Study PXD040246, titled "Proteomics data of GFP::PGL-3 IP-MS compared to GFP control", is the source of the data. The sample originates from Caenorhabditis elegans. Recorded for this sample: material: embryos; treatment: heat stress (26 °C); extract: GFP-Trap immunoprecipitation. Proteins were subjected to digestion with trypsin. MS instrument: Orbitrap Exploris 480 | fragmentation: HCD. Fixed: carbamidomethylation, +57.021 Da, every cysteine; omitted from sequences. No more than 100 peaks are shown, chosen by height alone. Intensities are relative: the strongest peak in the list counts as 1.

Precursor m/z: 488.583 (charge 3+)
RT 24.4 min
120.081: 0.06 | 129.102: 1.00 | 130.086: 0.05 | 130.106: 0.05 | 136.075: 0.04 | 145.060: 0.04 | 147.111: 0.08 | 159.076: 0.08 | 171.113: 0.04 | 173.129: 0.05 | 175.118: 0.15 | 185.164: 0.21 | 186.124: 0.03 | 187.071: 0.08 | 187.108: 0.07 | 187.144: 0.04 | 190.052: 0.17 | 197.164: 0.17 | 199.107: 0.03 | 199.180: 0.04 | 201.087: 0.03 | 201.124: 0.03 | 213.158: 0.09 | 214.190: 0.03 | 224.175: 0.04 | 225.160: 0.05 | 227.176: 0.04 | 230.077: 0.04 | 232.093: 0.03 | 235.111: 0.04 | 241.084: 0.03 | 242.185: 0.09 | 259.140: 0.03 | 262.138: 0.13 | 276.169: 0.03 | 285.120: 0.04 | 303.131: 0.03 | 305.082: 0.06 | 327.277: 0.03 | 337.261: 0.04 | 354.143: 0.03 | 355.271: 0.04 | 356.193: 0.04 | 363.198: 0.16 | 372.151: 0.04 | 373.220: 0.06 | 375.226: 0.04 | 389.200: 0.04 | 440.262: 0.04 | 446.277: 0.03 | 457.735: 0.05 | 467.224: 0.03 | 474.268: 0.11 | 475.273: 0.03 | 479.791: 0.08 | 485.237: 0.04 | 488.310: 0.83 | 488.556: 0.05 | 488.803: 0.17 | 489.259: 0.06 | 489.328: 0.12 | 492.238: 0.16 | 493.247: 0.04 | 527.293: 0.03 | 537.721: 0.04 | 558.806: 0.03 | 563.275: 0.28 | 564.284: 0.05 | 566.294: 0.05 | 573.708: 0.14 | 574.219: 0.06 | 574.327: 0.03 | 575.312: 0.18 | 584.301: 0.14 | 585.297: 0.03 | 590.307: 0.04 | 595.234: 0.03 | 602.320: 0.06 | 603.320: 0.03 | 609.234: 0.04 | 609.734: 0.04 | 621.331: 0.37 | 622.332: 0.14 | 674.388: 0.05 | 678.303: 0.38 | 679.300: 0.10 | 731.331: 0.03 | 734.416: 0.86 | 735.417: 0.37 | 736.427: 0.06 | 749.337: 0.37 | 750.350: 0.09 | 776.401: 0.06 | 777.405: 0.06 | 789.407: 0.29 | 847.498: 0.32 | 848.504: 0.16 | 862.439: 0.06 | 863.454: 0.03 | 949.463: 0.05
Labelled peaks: 175.118 is y1; 276.169 is y2; 363.198 is y3; 492.238 is y4; 563.275 is y5; 678.303 is y6; 749.337 is y7; 862.439 is y8; 949.463 is y9; 213.158 is b2; 602.320 is b7; 259.140 is y2-NH3; 731.331 is y7-H2O; 584.301 is b7-H2O; 185.164 is a2; 232.093 is internal-SGS; 303.131 is internal-SGSA; 603.320 is b7 M+1; 679.300 is y6 M+1
Potential peptides: {"IVSGSASIADAESTR": "confident, 99%"}
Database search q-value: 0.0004; Protein match: Alpha-catenin-like protein hmp-1 (hmp-1, P90947); Order not fixed by the main ion series: I1-V2, S3-A6